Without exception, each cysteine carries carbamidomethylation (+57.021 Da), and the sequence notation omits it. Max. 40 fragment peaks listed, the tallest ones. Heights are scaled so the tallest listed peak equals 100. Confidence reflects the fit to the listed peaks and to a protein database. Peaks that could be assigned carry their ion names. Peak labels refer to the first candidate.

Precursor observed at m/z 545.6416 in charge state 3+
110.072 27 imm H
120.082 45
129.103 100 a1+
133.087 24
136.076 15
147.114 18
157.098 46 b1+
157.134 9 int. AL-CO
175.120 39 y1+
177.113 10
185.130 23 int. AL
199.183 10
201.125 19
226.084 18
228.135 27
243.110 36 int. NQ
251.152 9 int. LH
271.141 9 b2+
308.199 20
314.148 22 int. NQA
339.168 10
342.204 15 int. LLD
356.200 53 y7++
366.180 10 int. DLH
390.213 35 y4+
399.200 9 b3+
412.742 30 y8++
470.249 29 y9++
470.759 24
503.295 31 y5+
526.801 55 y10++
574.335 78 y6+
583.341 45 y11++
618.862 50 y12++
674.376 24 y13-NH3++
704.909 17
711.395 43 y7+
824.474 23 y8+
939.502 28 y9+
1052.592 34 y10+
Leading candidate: [Carbamyl]-LNQALLDLHALGSAR - 0.99
Modified residues: carbamylation on the N-terminus; Elemental formula: C70H119N23O22; Calculated monoisotopic mass: 1633.8900 Da; Mass error: +7.9 ppm; Bonds covered: 12 of 14; Protein match: Ferritin light chain (FTL, P02792); Precursor neutral mass: 1633.903 Da

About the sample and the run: The sample was obtained from Homo sapiens. Experimental condition: method: Q Exactive, LC-MS/MS. Digested with trypsin. These are HCD spectra.